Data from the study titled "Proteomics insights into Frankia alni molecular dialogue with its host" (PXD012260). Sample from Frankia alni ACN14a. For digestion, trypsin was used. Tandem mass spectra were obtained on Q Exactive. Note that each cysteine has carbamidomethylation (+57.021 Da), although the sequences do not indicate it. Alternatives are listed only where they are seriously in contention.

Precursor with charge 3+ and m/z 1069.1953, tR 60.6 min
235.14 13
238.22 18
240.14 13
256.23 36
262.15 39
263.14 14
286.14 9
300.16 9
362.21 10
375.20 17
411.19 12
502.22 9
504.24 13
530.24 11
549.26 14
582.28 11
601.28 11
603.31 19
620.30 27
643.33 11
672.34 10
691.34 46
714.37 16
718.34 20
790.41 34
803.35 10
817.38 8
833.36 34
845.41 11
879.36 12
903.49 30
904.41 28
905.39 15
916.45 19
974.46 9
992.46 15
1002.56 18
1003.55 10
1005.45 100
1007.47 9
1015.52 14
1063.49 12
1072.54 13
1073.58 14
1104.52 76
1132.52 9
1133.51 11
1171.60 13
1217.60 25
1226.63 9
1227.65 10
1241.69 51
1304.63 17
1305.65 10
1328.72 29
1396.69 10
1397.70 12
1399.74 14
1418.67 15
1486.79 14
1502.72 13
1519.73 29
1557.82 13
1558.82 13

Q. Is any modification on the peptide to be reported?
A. No, none to report.

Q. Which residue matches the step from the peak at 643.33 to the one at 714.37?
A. The spacing comes out at 71.04. That corresponds to alanine (A), residue mass 71.04.

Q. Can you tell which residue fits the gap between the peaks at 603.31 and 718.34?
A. The residue mass of aspartate (D) is 115.03, which matches the gap of 115.03.

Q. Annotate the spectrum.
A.
375.20 y3
504.24 y4
603.31 y5
718.34 y6
833.36 y7
904.41 y8
1005.45 y9
1104.52 y10
1217.60 y11
1304.63 y12
1418.67 y13
1519.73 y14
530.24 b5
643.33 b6
714.37 b7
845.41 b8
916.45 b9
1015.52 b10
1072.54 b11
1171.60 b12
286.14 internal VAD
300.16 internal DLA

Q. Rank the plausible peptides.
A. VLDSDLAMAVGVVADMVTNSLVTADDVEAER 0.99

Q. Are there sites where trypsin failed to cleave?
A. No.

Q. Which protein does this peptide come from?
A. Zinc protease (FRAAL5752, Q0RDT2), residues 139 to 169.

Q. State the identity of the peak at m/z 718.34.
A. m/z 718.34 is assigned as y6, that is, the last 6 residues (DVEAER), charge 1+.